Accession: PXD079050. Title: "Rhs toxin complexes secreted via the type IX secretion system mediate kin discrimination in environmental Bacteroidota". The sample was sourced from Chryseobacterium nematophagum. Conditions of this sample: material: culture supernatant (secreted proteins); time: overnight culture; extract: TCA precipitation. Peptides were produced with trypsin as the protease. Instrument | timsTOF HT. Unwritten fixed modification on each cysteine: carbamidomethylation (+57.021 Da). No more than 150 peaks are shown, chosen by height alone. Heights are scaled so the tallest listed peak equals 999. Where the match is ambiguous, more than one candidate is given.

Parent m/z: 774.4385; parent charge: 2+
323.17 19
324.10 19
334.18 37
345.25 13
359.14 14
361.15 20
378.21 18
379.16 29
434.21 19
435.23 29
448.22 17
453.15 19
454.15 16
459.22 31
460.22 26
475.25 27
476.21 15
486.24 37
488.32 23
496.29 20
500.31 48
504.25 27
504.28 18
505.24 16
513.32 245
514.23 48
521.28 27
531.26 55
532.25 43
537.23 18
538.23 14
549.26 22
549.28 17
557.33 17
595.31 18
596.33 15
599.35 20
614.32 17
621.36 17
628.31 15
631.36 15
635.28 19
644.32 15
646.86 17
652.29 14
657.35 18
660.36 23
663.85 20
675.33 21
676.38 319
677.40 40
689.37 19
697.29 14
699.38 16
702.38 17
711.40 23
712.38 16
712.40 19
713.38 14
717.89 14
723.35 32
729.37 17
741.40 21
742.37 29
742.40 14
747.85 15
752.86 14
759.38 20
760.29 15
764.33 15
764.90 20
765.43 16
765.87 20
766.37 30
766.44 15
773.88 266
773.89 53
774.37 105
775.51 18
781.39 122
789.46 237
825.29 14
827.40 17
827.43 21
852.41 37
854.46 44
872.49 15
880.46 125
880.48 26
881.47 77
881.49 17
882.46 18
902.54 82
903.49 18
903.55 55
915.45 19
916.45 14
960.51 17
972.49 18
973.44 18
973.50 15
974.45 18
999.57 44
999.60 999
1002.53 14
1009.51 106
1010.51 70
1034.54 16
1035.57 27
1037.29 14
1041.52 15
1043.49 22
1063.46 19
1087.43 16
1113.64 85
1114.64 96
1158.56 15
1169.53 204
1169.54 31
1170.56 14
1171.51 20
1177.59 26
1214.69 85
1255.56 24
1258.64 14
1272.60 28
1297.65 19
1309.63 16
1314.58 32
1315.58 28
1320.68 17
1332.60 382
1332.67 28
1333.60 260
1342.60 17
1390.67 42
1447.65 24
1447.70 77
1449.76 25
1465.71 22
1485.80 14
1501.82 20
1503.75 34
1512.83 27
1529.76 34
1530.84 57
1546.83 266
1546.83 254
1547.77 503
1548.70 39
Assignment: GIYTNPILYPAVAR
Assignment confidence: 0.99
Modified residues: none; Precursor error: +7.5 ppm; Explained intensity: 35%; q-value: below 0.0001; Observed mass: 1546.862 Da
Ion assignments:
b3 334.18
int(YTN-H2O) 361.15
int(IYT) 378.21
int(YTN) 379.16
b4 435.23
int(YTNP) 476.21
y5-NH3 496.29
y9 2+ 500.31
y5 513.32
a5 521.28
b5-H2O 531.26
b5-NH3 532.25
b5 549.26
y10 2+ 557.33
b6-H2O 628.31
y6 676.38
y12 2+ 689.37
b7-H2O 741.40
b7-NH3 742.37
b7-H2O isotope 742.40
p-H2O 2+ 765.43
y7 789.46
b8-H2O 854.46
b8 872.49
y8 902.54
y8 isotope 903.55
y9 999.60
b9 1035.57
y10 1113.64
y10 isotope 1114.64
y11 1214.69